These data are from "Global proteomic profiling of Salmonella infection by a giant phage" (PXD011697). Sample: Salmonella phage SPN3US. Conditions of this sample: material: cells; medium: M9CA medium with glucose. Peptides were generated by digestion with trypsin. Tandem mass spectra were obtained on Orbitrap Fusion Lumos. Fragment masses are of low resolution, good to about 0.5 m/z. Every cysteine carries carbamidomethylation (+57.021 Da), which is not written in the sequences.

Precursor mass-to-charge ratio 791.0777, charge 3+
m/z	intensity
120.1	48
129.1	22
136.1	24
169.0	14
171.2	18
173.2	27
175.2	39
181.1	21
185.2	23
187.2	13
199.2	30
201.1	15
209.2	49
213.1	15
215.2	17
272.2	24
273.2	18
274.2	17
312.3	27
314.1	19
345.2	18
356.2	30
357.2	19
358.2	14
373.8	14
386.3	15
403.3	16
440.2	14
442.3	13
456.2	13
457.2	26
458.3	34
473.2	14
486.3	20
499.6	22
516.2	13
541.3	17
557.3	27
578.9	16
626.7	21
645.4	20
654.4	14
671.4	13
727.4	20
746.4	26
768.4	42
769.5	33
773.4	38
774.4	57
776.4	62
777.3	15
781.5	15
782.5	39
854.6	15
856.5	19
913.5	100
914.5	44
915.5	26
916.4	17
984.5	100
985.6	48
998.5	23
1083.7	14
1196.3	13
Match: AHFTPDVFTTGNVAGGQNVLAVR
P(correct): 0.99
Alternative assignments: n/a
Precursor mass error: +1.4 ppm; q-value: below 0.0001; Protein: Uncharacterized protein (SPN3US_0061, G5DEF4); Position in protein: 185-207; Protein's organism: Salmonella phage; Order taken from the database: A1-H2, P5-V7, F8-N12, G16-Q17, A21-V22
Assigned peaks:
m/z 913.5: y9
m/z 984.5: y10
m/z 209.2: b2
m/z 985.6: y10 M+1
m/z 120.1: F immonium
m/z 914.5: y9 M+1
m/z 768.4: b7
m/z 175.2: y1
m/z 458.3: y4
m/z 356.2: b3
m/z 173.2: y3^2
m/z 557.3: y5
m/z 457.2: b4
m/z 998.5: b9-18
m/z 181.1: a2
m/z 856.5: y8
m/z 345.2: y3
m/z 578.9: b11-18^2
m/z 781.5: y7-18
m/z 440.2: y4-18 or b4-17
m/z 654.4: y6-17
m/z 1083.7: y11
m/z 671.4: y6